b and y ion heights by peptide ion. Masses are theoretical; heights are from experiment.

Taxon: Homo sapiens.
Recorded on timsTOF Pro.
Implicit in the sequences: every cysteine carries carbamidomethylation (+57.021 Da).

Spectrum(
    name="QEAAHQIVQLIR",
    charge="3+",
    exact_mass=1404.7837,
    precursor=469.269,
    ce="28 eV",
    peaks={269.124: (619, "b5++"), 288.203: (436, "y2"), 400.183: (531, "b4"), 401.287: (840, "y3"), 503.811: (602, "y8++"), 529.346: (817, "y4"), 537.242: (999, "b5"), 539.330: (817, "y9++"), 559.801: (698, "b10++"), 574.849: (785, "y10++"), 616.343: (206, "b11++"), 628.414: (452, "y5"), 639.370: (698, "y11++"), 741.498: (721, "y6"), 869.557: (714, "y7")}
)

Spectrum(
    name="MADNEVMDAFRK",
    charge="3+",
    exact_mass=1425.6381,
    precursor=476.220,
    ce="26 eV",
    peaks={432.155: (507, "b4"), 433.731: (486, "y7++"), 450.282: (335, "y3"), 498.253: (476, "y8++"), 521.319: (628, "y4"), 555.274: (528, "y9++"), 561.197: (136, "b5"), 612.788: (779, "y10++"), 636.346: (999, "y5"), 648.306: (497, "y11++"), 660.266: (424, "b6"), 767.387: (586, "y6"), 866.455: (455, "y7"), 995.498: (115, "y8")}
)

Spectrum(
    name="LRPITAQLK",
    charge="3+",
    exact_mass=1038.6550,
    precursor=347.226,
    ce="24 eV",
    peaks={260.197: (772, "y2"), 367.245: (445, "b3"), 459.293: (930, "y4"), 480.329: (999, "b4"), 560.340: (504, "y5"), 673.424: (524, "y6")}
)

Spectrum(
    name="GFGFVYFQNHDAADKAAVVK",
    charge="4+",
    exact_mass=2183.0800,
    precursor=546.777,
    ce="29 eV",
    peaks={205.097: (621, "b2"), 246.181: (979, "y2"), 345.250: (689, "y3"), 401.245: (999, "y8++"), 436.764: (766, "y9++"), 487.324: (708, "y5"), 615.419: (485, "y6"), 683.857: (941, "y13++"), 730.446: (437, "y7"), 757.392: (689, "y14++"), 838.923: (708, "y15++"), 888.457: (592, "y16++")}
)

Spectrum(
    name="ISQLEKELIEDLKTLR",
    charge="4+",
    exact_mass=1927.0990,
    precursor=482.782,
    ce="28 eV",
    peaks={389.251: (612, "y3"), 437.753: (856, "y7++"), 442.266: (238, "b4"), 517.346: (510, "y4"), 630.430: (156, "y5"), 679.406: (999, "y11++"), 745.457: (462, "y6"), 828.446: (537, "b7"), 874.499: (537, "y7"), 877.501: (523, "b15++"), 1100.667: (61, "y9")}
)

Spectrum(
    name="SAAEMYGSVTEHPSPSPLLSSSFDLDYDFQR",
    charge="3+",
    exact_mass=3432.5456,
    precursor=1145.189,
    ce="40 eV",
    peaks={230.114: (338, "b3"), 303.178: (323, "y2"), 359.156: (999, "b4"), 450.246: (346, "y3"), 490.197: (533, "b5"), 565.273: (383, "y4"), 609.775: (586, "y9++"), 653.260: (743, "b6"), 653.291: (240, "y10++"), 710.281: (346, "b7"), 724.312: (563, "b14++"), 728.336: (413, "y5"), 740.323: (586, "y12++"), 796.865: (188, "y13++"), 797.313: (165, "b8"), 843.363: (255, "y6"), 896.382: (541, "b9"), 901.933: (623, "y15++"), 956.447: (406, "y7"), 977.964: (466, "b19++"), 997.430: (421, "b10"), 1071.474: (548, "y8"), 1218.543: (473, "y9"), 1219.069: (270, "y21++"), 1305.575: (338, "y10"), 1353.616: (218, "b26++"), 1391.154: (766, "y25++"), 1472.685: (743, "y26++")}
)